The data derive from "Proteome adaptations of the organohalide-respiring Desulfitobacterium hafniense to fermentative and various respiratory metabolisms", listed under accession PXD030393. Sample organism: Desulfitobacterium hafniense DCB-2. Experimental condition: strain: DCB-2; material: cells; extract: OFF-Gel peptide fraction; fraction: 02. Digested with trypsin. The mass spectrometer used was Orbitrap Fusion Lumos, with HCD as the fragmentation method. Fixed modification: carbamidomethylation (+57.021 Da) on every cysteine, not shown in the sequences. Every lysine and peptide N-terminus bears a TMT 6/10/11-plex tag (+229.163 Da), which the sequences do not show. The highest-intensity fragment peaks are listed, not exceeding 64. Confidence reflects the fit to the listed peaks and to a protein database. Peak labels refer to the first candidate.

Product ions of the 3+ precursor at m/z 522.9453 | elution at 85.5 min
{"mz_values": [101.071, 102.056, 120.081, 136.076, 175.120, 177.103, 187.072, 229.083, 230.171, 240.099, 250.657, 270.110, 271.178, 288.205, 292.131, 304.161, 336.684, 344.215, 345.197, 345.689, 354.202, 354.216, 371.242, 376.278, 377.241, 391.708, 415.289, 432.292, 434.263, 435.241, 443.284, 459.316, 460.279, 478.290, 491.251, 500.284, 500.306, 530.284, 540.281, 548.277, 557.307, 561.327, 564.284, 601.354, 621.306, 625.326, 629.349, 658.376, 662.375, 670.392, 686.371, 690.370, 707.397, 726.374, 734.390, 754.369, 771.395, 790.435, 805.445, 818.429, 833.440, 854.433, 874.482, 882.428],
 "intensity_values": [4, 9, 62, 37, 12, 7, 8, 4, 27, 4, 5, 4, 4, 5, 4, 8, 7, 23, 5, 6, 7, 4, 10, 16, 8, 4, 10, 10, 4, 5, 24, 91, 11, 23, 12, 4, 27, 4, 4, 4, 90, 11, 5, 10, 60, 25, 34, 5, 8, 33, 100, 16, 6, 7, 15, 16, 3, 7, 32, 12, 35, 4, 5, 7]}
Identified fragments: {"y1": 175.12, "y2": 288.21, "y3": 435.24, "y4": 564.28, "y5": 621.31, "y6": 734.39, "b1": 344.22, "b2": 443.28, "b3": 500.31, "b4": 629.35, "b5": 686.37, "b6": 833.44, "y2-17": 271.18, "y3-64": 371.24, "y4-64": 500.28, "y5-64": 557.31, "y6-64": 670.39, "y8-64": 874.48, "a2": 415.29, "a4": 601.35, "a5": 658.38, "a6": 805.45, "imm(E)": 102.06, "imm(F)": 120.08, "intact tag": 230.17}
Proposed sequence: NVGEGFIGEM(ox)LR (confidence 99%)
PTMs: oxidation on M10 | Theoretical neutral mass: 1565.8075 Da | Explained intensity: 60% | Protein: Putative transcriptional regulator, GntR family (Dhaf_3288, B8G2F6) | Protein positions: 9-20 | Measured neutral mass: 1565.814 Da | Order not fixed by the main ion series: none